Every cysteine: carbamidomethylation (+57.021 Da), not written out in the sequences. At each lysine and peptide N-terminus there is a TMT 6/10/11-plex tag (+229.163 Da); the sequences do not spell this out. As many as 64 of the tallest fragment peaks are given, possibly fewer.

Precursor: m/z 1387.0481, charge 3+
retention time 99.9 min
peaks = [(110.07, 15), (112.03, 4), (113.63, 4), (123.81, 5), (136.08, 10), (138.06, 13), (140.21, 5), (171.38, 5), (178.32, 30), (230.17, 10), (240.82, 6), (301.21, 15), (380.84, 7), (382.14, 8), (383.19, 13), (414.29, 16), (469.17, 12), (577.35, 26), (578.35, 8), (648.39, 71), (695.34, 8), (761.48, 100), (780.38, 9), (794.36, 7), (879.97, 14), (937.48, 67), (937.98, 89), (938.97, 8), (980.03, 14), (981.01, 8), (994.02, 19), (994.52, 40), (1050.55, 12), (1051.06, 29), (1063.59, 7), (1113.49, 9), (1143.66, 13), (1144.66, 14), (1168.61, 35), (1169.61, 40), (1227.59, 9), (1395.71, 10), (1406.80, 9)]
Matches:
- ALYAIPGLDYVSHEDILPYTSTDQVPIQHELFER | 90%
Chemical formula: C188[13C]4H289N44[15N]O58
Monoisotopic mass: 4158.1153 Da
Precursor mass error: +1.7 ppm
Intensity explained: 78%
Backbone bonds with an ion: 11 of 33
Protein: Polymerase delta-interacting protein 2 (POLDIP2, Q9Y2S7)
Position in protein: 166-199
Species: Homo sapiens
Precursor neutral mass: 4158.122 Da
Residues the ladder does not order: P6-D9, Y10-E14, P18-V25, P26-R34
Peak annotations: [(1168.61, "y9"), (301.21, "b1"), (414.29, "b2"), (577.35, "b3"), (648.39, "b4"), (761.48, "b5"), (1143.66, "b9"), (879.97, "b14^2+"), (937.48, "b15^2+"), (994.02, "b16^2+"), (1050.55, "b17^2+"), (382.14, "int(HED)"), (383.19, "int(PGLD)"), (469.17, "int(SHED)"), (110.07, "immonium H"), (136.08, "immonium Y"), (230.17, "intact tag"), (937.98, "b15^2+ isotope"), (994.52, "b16^2+ isotope"), (1051.06, "b17^2+ isotope"), (1144.66, "b9 isotope"), (1169.61, "y9 isotope")]

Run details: Source species: Homo sapiens. Sample conditions: material: cultured cells. Protein digestion was performed with trypsin. Mass spectrometer Orbitrap Fusion Lumos, fragmentation HCD.